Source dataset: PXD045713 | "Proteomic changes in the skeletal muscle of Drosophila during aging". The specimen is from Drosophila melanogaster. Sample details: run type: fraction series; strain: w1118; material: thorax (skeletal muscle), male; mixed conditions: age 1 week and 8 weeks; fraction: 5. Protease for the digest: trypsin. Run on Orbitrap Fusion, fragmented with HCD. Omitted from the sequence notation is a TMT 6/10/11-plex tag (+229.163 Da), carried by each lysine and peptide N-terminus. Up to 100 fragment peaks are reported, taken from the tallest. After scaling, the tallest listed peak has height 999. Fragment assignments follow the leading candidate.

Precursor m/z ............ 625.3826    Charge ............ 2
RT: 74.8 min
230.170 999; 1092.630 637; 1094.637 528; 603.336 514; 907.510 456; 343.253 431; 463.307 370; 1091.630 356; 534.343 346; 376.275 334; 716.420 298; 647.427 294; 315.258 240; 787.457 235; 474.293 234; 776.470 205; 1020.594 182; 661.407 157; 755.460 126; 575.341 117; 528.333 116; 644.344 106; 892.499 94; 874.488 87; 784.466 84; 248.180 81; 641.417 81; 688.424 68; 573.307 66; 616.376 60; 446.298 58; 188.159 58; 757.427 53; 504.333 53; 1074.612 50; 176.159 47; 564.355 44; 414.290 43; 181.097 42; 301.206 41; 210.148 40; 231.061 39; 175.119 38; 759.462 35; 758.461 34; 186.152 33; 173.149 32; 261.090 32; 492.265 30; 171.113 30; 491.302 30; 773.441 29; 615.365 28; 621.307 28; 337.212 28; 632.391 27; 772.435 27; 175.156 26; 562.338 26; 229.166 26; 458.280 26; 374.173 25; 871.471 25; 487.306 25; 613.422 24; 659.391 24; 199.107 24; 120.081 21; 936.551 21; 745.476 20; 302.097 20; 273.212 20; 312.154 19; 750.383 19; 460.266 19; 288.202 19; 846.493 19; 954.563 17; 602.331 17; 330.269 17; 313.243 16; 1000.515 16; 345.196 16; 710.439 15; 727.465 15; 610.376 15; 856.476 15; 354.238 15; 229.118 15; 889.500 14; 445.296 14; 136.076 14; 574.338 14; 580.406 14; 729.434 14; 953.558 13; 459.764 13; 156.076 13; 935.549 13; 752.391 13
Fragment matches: y1 +K 376.28 | y2 +S 463.31 | y3 +A 534.34 | y4 +L 647.43 | y5 +E 776.47 | y6 +M 907.51 | b1 +L 343.25 | b2 +M 474.29 | b3 +E 603.34 | b4 +L 716.42 | b5 +A 787.46 | b6 +S 874.49 | y2-H2O 445.30 | y5-H2O 758.46 | y6-H2O 889.50 | b6-H2O 856.48 | a1 315.26 | a2 446.30 | a3 575.34 | a4 688.42 | a5 759.46 | a6 846.49 | precursor-H2O²⁺ 616.38 | ME internal 261.09 | MEL internal 374.17 | intact tag 230.17
Proposed peptide: LMELASK, 0.50; or IMELASK, 0.50
Observed mass: 1248.751 Da
Likely co-fragmented peptide: DIDALNEELQQK/3 at m/z 625.35, with b2 458.28 | y2 504.33 | b3 573.31 | y3 632.39 | b4 644.34 | y4 745.48 | b5 757.43 | b6 871.47 | b7 1000.52